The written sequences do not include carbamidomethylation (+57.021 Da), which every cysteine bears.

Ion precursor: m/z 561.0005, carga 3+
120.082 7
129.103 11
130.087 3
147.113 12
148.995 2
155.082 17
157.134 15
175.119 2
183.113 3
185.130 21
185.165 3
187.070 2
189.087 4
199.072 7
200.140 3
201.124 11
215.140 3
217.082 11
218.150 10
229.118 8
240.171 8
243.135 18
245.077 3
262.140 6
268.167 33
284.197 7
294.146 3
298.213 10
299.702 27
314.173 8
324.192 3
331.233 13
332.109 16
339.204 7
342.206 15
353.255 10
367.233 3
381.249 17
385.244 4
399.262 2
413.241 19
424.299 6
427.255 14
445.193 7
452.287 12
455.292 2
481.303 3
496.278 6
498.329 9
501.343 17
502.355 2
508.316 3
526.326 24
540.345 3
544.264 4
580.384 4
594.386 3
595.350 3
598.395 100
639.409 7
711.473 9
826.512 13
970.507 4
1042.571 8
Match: LALEVLSEDLPGILAK
How sure: near certain
Runners-up: none close
Modifications: none
Matched intensity: 83%
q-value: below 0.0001
Peak annotations: 598.40 y6, 268.17 int. LPG, 299.70 y6++, 526.33 b5, 185.13 b2, 413.24 int. ALEV, 243.14 int. LE, 155.08 int. PG, 381.25 int. LPGI, 501.34 y5, 332.11 int. SED, 157.13 a2, 427.26 b4, 331.23 y3, 826.51 y8, 452.29 int. PGILA, 147.11 y1, 201.12 y2-NH3, 129.10 y1-H2O, 217.08 int. SE, 218.15 y2, 298.21 b3, 498.33 a5, 711.47 y7, 314.17 int. ALE, 1042.57 y10, 229.12 int. EV, 639.41 b6, 199.07 int. SE-H2O, 284.20 int. GIL, 445.19 int. LSED, 189.09 int. SE-CO, 970.51 b9, 200.14 y2-H2O, 130.09 y1-NH3, 508.32 b5-H2O, 215.14 int. LE-CO, 245.08 int. ED, 399.26 a4

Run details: This sample is of Arabidopsis thaliana origin. Sample details: strain: Col-0; genotype: wild type; material: seedlings (cotyledons); treatment: none (no lincomycin); time: 6 days after sowing; extract: soluble protein fraction. Digestion protease: trypsin. Acquisition instrument: Q Exactive.